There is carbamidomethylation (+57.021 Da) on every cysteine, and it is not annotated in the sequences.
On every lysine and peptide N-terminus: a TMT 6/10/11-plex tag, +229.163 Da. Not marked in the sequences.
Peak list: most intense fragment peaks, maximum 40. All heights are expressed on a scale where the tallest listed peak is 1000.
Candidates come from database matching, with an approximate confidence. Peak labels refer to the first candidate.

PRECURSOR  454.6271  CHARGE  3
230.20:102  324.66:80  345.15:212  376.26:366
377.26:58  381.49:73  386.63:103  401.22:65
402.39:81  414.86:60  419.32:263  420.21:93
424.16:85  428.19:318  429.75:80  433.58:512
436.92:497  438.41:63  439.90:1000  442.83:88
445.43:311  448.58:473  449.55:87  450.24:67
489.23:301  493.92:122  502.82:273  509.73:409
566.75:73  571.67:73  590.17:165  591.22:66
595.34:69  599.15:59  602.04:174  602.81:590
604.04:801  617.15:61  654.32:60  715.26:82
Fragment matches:
mz,ion
376.26,y_1
489.23,y_2
590.17,y_3
386.63,b_4^2+
493.92,b_6^2+
654.32,b_3-17
448.58,prec-18^3+
377.26,y_1 isotope
591.22,y_3 isotope
Rank 1: RVWTTLK - 98%
Modified residues: only the fixed ones
Elemental formula: C58[13C]8H110N14[15N]2O14
Precursor mass error: -0.1 ppm
Explained intensity: 20%
Protein: Multiple epidermal growth factor-like domains protein 8 (Megf8, P60882)
Protein positions: 431-437
Precursor neutral mass: 1360.859 Da
Stretches of unproven order: R1-T4

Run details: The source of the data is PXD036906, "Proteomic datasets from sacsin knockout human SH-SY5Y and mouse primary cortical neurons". Origin (species): Mus musculus. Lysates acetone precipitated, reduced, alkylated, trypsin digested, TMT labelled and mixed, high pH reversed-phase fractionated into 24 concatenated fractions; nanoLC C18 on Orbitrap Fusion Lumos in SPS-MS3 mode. The protease here was trypsin. Which fragmentation method? CID. Expect fragment mass errors of up to 0.5 m/z.